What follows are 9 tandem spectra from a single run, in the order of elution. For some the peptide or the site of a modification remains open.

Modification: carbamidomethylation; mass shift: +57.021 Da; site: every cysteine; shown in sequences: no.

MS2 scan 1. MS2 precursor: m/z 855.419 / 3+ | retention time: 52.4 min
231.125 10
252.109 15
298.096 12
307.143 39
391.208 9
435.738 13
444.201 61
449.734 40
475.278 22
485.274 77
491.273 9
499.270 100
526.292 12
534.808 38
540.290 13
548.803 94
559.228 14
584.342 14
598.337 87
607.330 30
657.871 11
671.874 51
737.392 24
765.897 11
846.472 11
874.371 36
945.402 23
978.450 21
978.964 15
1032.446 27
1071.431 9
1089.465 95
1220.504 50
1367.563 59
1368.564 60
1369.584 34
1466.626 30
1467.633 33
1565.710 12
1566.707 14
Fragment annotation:
307.143 → y2+
444.201 → y3+
559.228 → y4+
874.371 → y7+
945.402 → y8+
1032.446 → y9+
1089.465 → y10+
1220.504 → y11+
1367.563 → y12+
1466.626 → y13+
1565.710 → y14+
978.450 → y18++
607.330 → b5+
449.734 → b8++
499.270 → b9++
548.803 → b10++
598.337 → b11++
671.874 → b12++
737.392 → b13++
765.897 → b14++
475.278 → b4-H2O+
540.290 → b10-NH3++
252.109 → HN internal
298.096 → HC internal
391.208 → PGHV internal
1368.564 → y12+ 13C
1467.633 → y13+ 13C
1566.707 → y14+ 13C
Possible peptides:
  LNKHNPGHVVVFMGSASDIDHCK via the M+2 peak (confidence 99%)
Chemical formula: C110H172N34O33S2 | Calculated monoisotopic mass: 2561.2267 Da | Neutral mass: 2563.235 Da (M+2 peak)

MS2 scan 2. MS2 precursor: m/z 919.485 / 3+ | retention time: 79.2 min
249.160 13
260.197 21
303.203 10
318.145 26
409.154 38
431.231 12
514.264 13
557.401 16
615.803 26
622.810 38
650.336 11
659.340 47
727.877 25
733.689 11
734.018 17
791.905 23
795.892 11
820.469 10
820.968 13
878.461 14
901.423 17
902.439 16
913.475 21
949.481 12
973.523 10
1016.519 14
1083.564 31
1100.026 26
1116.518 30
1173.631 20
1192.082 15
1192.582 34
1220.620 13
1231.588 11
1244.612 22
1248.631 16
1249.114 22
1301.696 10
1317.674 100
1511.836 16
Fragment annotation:
260.197 → y2+
557.401 → y5+
973.523 → y9+
1173.631 → y11+
1301.696 → y12+
1511.836 → y14+
820.469 → y15++
514.264 → b4+
1116.518 → b9+
1244.612 → b10+
622.810 → b10++
727.877 → b12++
791.905 → b13++
949.481 → b16++
1100.026 → b19++
1192.082 → b21++
1248.631 → b22++
913.475 → p-NH3+++
820.968 → y15++ 13C
1192.582 → b21++ 13C
Possible peptides:
  IREDETKEDKPIQSLDEGDIALLK via the M+1 peak (confidence 90%)
Chemical formula: C118H199N31O44 | Calculated monoisotopic mass: 2754.4287 Da | Neutral mass: 2755.433 Da (M+1 peak)

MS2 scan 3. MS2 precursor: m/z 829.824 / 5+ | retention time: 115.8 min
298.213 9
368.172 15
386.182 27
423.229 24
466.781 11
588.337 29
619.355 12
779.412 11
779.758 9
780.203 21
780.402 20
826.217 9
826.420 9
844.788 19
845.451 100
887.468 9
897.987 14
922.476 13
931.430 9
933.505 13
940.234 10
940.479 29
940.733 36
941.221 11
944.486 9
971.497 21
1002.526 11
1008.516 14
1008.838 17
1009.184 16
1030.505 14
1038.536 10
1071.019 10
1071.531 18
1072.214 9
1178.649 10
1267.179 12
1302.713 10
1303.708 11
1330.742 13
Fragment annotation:
588.337 → y6+
1178.649 → y11+
897.987 → y17++
933.505 → y18++
844.788 → y24+++
1038.536 → y29+++
386.182 → b3+
931.430 → b8+
1030.505 → b9+
1071.019 → b19++
368.172 → b3-H2O+
Possible peptides:
  FTHPGDYLVVEDTHPGIYVHAGFGLLEGLEYKPVGTSK via the M+2 peak (confidence 90%)
Chemical formula: C193H284N46O56 | Calculated monoisotopic mass: 4142.0789 Da | Neutral mass: 4144.084 Da (M+2 peak)

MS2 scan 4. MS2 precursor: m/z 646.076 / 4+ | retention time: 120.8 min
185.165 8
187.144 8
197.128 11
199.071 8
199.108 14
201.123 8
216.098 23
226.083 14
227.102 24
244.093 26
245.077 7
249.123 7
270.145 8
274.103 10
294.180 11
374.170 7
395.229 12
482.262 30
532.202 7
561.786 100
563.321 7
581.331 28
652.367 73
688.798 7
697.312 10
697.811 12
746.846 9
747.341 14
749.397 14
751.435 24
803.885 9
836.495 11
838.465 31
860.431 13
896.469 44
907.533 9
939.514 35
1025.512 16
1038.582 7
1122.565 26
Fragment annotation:
294.180 → y2+
395.229 → y3+
482.262 → y4+
581.331 → y5+
652.367 → y6+
751.435 → y7+
838.465 → y8+
939.514 → y9+
1038.582 → y10+
244.093 → b2+
563.321 → y5-H2O+
226.083 → b2-H2O+
216.098 → a2+
201.123 → VT internal
245.077 → ED internal
249.123 → TF internal
Possible peptides:
  NEDEDSPHKLYTLVTSVAVSTFK via the M+1 peak (confidence 90%)
Chemical formula: C114H178N28O40 | Calculated monoisotopic mass: 2579.2755 Da | Neutral mass: 2580.275 Da (M+1 peak)

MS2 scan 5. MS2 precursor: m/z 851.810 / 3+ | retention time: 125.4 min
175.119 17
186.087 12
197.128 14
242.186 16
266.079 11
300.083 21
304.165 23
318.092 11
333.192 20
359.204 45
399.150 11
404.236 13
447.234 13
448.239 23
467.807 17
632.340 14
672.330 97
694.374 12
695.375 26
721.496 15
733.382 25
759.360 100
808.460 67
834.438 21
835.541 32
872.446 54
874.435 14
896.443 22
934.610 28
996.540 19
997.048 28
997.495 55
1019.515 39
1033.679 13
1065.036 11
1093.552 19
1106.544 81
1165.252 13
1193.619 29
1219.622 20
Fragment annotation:
175.119 → y1+
359.204 → y3+
672.330 → y6+
759.360 → y7+
872.446 → y8+
1019.515 → y9+
1106.544 → y10+
1219.622 → y11+
721.496 → b7+
835.541 → b8+
934.610 → b9+
467.807 → b9++
1033.679 → b10+
186.087 → GQ internal
242.186 → LK internal
Possible peptides:
  GILKPLVNVVDGQLSFLSPSEPSR via the M+1 peak (confidence 99%)
Chemical formula: C115H190N30O35 | Calculated monoisotopic mass: 2551.4010 Da | Neutral mass: 2552.408 Da (M+1 peak)

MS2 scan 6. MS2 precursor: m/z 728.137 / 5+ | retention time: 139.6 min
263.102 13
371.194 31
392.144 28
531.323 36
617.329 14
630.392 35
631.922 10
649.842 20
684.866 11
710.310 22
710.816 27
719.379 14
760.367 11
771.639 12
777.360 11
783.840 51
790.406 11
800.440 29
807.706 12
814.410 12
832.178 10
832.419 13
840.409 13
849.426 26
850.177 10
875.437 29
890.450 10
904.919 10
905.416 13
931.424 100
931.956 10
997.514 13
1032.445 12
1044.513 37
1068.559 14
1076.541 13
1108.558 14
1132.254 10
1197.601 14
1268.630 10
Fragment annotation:
760.367 → y6+
931.424 → y8+
1044.513 → y9+
710.310 → y12++
783.840 → y13++
904.919 → y15++
371.194 → b3+
617.329 → b5+
890.450 → b7+
777.360 → b13++
1032.445 → y17-H2O++
905.416 → b15-NH3++
263.102 → FD internal
392.144 → FDE internal
710.816 → y12++ 13C
Possible peptides:
  IEQFVICSPHDNISWEIFDEMIGNAEEFHK via the M+2 peak (confidence 50%)
  IEQFVICSPHDN[+0.9840]ISWEIFDEMIGNAEEFHK via the M+1 peak (confidence 40%)
Neutral mass: 3635.649 Da (M+2 peak)

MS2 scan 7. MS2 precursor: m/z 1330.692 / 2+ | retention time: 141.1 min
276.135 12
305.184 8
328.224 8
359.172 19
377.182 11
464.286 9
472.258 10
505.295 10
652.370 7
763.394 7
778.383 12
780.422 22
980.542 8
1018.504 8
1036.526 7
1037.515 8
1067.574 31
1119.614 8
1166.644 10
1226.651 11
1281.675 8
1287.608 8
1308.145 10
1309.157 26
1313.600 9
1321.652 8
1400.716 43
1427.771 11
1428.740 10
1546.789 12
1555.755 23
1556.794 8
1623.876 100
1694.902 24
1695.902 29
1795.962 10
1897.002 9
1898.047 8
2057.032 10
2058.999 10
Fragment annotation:
305.184 → y3+
505.295 → y5+
652.370 → y6+
780.422 → y7+
980.542 → y9+
1067.574 → y10+
1166.644 → y11+
1427.771 → y13+
1623.876 → y15+
1694.902 → y16+
1795.962 → y17+
1897.002 → y18+
2057.032 → y19+
276.135 → b2+
377.182 → b3+
763.394 → b6+
1036.526 → b9+
359.172 → b3-H2O+
472.258 → b4-H2O+
1018.504 → b9-H2O+
328.224 → TLL internal
1695.902 → y16+ 13C
Possible peptides:
  FQTLLCTTAPVFNVSSLQFSITGK via the M+1 peak (confidence 99%)
Chemical formula: C121H191N29O36S | Calculated monoisotopic mass: 2658.3727 Da | Neutral mass: 2659.369 Da (M+1 peak)

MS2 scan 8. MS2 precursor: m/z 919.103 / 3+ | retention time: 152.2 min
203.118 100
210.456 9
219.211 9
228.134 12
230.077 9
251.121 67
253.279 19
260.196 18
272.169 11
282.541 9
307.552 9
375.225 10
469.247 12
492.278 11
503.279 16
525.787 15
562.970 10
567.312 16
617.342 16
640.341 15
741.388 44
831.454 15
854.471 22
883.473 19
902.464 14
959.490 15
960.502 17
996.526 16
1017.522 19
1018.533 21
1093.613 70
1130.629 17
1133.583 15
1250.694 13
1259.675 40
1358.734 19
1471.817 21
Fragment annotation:
260.196 → y2+
375.225 → y3+
503.279 → y4+
640.341 → y5+
741.388 → y6+
854.471 → y7+
1017.522 → y8+
1130.629 → y9+
1259.675 → y10+
1358.734 → y11+
1471.817 → y12+
959.490 → y15++
251.121 → a2+
230.077 → ND internal
1018.533 → y8+ 13C
Possible peptides:
  FMNDQEAWMELVELYITHQDLK via the M+2 peak (confidence 90%)
  FMN[+0.9840]DQEAWMELVELYITHQDLK via the M+1 peak (confidence 5%)
Chemical formula: C124H185N29O38S2 | Calculated monoisotopic mass: 2752.2877 Da | Neutral mass: 2754.287 Da (M+2 peak)

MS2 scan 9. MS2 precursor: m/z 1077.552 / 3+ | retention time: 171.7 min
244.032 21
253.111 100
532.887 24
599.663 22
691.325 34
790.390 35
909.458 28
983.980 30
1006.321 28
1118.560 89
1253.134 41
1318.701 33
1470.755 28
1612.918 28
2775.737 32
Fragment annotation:
691.325 → y6+
790.390 → y7+
1118.560 → y10+
1318.701 → b11+
Possible peptides:
  LVEFDEPYVLLLNSQGFFSQLVEQTGEK via the M+1 peak (confidence 60%)
Neutral mass: 3229.634 Da (M+1 peak)

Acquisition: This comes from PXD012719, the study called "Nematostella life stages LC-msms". Species of origin: Nematostella vectensis. Peptides were produced with trypsin as the protease. MS2 spectra: HCD, acquired on Q Exactive.